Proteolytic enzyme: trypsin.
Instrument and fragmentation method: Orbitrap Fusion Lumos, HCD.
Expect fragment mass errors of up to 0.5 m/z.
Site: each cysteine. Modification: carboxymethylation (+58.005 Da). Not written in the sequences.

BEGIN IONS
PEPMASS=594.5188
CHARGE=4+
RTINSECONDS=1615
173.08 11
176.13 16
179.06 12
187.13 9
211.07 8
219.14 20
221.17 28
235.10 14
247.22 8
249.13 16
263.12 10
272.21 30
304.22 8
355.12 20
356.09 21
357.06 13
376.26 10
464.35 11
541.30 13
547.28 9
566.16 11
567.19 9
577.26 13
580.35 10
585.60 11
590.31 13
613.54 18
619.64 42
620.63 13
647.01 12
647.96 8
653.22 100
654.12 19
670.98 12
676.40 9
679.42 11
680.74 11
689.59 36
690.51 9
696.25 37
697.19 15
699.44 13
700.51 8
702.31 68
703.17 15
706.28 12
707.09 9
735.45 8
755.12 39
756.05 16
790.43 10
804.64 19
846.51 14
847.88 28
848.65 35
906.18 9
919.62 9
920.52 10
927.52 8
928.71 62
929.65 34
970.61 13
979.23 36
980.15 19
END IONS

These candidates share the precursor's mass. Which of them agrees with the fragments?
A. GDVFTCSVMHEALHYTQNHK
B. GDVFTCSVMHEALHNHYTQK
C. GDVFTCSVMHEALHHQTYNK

Choice B, GDVFTCSVMHEALHNHYTQK.

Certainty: 0.99
Peak assignments: 173.08 b(2); 272.21 b(3); 376.26 y(3); 464.35 y(7)^2; 590.31 precursor-H2O^4; 619.64 y(15)^3; 653.22 y(16)^3; 676.40 y(5); 689.59 y(11)^2; 702.31 y(17)^3; 755.12 y(12)^2; 790.43 y(6); 804.64 y(13)^2; 847.88 y(14)^2; 927.52 y(7); 928.71 y(15)^2; 979.23 y(16)^2